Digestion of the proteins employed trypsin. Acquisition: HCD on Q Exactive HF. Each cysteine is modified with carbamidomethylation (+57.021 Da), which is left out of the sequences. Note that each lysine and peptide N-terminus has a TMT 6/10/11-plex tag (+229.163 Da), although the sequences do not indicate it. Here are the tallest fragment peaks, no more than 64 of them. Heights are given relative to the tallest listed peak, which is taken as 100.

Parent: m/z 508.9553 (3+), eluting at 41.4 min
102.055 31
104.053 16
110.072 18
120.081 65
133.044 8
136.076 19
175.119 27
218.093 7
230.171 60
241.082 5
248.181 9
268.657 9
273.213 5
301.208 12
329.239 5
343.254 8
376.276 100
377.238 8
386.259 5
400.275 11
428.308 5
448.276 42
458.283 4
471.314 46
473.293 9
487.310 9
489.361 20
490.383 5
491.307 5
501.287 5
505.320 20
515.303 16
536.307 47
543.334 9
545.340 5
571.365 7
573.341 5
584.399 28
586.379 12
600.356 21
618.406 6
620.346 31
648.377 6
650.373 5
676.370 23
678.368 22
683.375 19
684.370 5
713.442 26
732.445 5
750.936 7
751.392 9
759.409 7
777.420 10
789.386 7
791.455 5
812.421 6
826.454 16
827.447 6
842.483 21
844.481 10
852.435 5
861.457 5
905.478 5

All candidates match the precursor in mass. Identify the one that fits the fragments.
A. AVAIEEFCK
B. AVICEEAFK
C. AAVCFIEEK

Answer: A (AVAIEEFCK). Series b and y, matched ions: 11 for A, 3 for B and 4 for C.

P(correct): 99%
Assignments: 376.276 y1 | 536.307 y2 | 268.657 y2++ | 683.375 y3 | 812.421 y4 | 301.208 b1 | 400.275 b2 | 471.314 b3 | 584.399 b4 | 713.442 b5 | 842.483 b6 | 273.213 a1 | 102.055 imm E | 120.081 imm F | 133.044 imm C(cam) | 230.171 cleaved tag
Likely co-fragmented peptide: AFPMTMDEK (3+, m/z 509.94): 448.276 b2 | 505.320 y2 | 620.346 y3 | 676.370 b4 | 751.392 y4 | 777.420 b5 | 852.435 y5